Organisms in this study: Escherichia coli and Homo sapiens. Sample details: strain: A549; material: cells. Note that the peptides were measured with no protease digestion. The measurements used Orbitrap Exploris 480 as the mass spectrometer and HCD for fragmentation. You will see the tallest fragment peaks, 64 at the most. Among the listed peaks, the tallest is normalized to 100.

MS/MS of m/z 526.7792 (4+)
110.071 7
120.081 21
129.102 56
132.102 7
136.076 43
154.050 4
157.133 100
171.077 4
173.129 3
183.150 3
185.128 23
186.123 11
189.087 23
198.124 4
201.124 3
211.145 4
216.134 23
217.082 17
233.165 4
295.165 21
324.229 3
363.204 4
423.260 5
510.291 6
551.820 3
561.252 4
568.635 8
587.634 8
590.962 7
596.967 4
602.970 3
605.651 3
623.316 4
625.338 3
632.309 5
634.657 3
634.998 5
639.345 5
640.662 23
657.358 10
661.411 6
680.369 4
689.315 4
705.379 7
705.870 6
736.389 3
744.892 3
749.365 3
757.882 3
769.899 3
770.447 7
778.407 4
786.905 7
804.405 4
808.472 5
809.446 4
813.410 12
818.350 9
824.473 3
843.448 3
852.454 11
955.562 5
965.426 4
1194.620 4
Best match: ALSESKEQEFGKLFSKYL
Estimated confidence: 99%
Modified residues: none; Elemental formula: C97H150N22O30; Monoisotopic mass: 2103.0888 Da; Bond coverage: 12 of 17; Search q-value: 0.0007; Protein's organism: Homo sapiens; Observed mass: 2103.088 Da; Residues whose order the peaks leave open: A1-L2, S3-E4, S5-K6, Q8-E9, G11-K12
Annotated peaks:
110.071 7 n/a
120.081 21 F immonium
129.102 56 n/a
132.102 7 y1
136.076 43 Y immonium
154.050 4 n/a
157.133 100 a2
171.077 4 n/a
173.129 3 internal LS-CO
183.150 3 n/a
185.128 23 b2
186.123 11 internal GK
189.087 23 internal SE-CO
198.124 4 internal SK-H2O
201.124 3 internal LS
211.145 4 n/a
216.134 23 internal SK
217.082 17 internal SE
233.165 4 n/a
295.165 21 y2
324.229 3 n/a
363.204 4 internal FSK
423.260 5 y3
510.291 6 y4
551.820 3 y9²⁺
561.252 4 n/a
568.635 8 y14³⁺
587.634 8 n/a
590.962 7 n/a
596.967 4 n/a
602.970 3 n/a
605.651 3 n/a
623.316 4 n/a
625.338 3 n/a
632.309 5 n/a
634.657 3 n/a
634.998 5 n/a
639.345 5 y5-H2O
640.662 23 y16³⁺
657.358 10 y5
661.411 6 n/a
680.369 4 y11²⁺
689.315 4 n/a
705.379 7 n/a
705.870 6 n/a
736.389 3 n/a
744.892 3 y12²⁺
749.365 3 n/a
757.882 3 n/a
769.899 3 n/a
770.447 7 y6
778.407 4 n/a
786.905 7 n/a
804.405 4 n/a
808.472 5 n/a
809.446 4 n/a
813.410 12 n/a
818.350 9 n/a
824.473 3 n/a
843.448 3 y14-H2O²⁺
852.454 11 y14²⁺
955.562 5 y8
965.426 4 n/a
1194.620 4 n/a